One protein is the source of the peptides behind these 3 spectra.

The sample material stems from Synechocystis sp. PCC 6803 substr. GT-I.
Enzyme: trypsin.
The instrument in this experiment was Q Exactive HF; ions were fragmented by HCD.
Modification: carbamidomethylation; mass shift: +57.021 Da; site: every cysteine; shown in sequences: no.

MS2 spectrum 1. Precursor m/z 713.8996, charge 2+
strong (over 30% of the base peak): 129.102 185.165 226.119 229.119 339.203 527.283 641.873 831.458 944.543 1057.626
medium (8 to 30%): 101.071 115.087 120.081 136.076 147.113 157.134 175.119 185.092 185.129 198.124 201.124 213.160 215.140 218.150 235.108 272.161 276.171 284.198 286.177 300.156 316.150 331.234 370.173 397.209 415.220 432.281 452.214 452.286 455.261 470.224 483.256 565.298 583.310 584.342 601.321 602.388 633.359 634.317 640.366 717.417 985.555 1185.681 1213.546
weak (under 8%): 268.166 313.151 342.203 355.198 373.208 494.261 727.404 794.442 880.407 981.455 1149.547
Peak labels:
- 101.071: imm. Q
- 129.102: y1-H2O
- 147.113: y1
- 201.124: y2-NH3
- 218.150: y2
- 268.166: int TIA-H2O
- 272.161: int GIT
- 286.177: int TIA
- 313.151: int SPQ
- 331.234: y3
- 339.203: int PQI
- 370.173: b4
- 432.281: y4
- 452.286: int PQII
- 455.261: a5
- 483.256: b5
- 584.342: y11-H2O²⁺
- 602.388: y6
- 633.359: y12-NH3²⁺
- 641.873: y12²⁺
- 717.417: y7
- 831.458: y8
- 944.543: y9
- 1057.626: y10
- 1185.681: y11
Proposed sequence: GSPQIINDGITIAK
Assignment confidence: 0.99

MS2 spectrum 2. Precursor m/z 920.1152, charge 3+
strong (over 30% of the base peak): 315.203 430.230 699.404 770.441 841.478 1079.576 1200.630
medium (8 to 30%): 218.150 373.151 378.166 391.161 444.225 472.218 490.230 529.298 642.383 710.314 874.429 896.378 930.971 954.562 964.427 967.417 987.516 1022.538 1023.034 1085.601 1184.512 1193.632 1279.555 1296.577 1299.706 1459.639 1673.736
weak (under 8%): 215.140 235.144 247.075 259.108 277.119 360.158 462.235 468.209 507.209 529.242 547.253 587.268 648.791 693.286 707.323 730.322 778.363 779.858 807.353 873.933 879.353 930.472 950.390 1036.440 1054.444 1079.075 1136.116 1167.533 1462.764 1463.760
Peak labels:
- 218.150: y2
- 247.075: int DM
- 259.108: b2-H2O
- 277.119: b2
- 315.203: y3
- 360.158: int DML
- 373.151: b3-H2O
- 378.166: int YVD
- 391.161: b3
- 430.230: y4
- 462.235: a4
- 472.218: b4-H2O
- 490.230: b4
- 507.209: int EYVD
- 529.242: b5-H2O
- 529.298: y5
- 547.253: b5
- 642.383: y6
- 693.286: b6-NH3
- 699.404: y7
- 710.314: b6
- 770.441: y8
- 841.478: y9
- 879.353: b8-NH3
- 896.378: b8
- 950.390: b9-NH3
- 954.562: y10
- 967.417: b9
- 1036.440: b10-H2O
- 1054.444: b10
- 1085.601: y11
- 1167.533: b11
- 1200.630: y12
- 1279.555: b12-NH3
- 1296.577: b12
- 1299.706: y13
- 1459.639: b13
- 1462.764: y14
- 1463.760: y14 isotope
- 1673.736: b15
Proposed sequence: EFNVGYN[+0.9840]AASLEYVDMLAAGIVDPAK
Assignment confidence: 0.90

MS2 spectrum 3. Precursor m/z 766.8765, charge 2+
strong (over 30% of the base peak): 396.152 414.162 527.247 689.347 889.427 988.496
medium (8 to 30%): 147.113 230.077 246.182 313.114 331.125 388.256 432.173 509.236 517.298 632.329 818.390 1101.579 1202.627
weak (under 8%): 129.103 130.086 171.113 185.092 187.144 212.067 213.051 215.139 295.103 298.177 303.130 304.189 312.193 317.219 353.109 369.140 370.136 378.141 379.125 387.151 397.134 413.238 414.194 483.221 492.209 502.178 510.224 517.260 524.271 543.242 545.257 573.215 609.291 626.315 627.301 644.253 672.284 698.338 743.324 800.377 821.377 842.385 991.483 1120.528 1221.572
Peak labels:
- 129.103: y1-H2O
- 130.086: y1-NH3
- 147.113: y1
- 171.113: int VA
- 187.144: int TI-CO
- 212.067: b2-H2O
- 213.051: b2-NH3
- 215.139: int TI
- 230.077: b2
- 246.182: y2
- 303.130: a3
- 313.114: b3-H2O
- 317.219: y3
- 331.125: b3
- 387.151: int N[+0.9840]EAA
- 388.256: y4
- 413.238: int IVAE
- 414.162: b4-H2O
- 432.173: b4
- 517.260: a5
- 517.298: y5
- 527.247: b5-H2O
- 545.257: b5
- 626.315: b6-H2O
- 627.301: b6-NH3
- 632.329: y6
- 689.347: y7
- 698.338: b7-NH3
- 800.377: y8-H2O
- 818.390: y8
- 889.427: y9
- 988.496: y10
- 1101.579: y11
- 1202.627: y12
Proposed sequence: DNTTIVAEGN[+0.9840]EAAVK
Assignment confidence: 0.99

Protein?
Chaperonin GroEL 1 (groEL1, Q05972).

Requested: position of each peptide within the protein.
GSPQIINDGITIAK (44-57), DNTTIVAEGNEAAVK (327-341), EFNVGYNAASLEYVDMLAAGIVDPAK (473-498).

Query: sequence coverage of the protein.
They cover 10% of the protein, 55 of its 541 residues.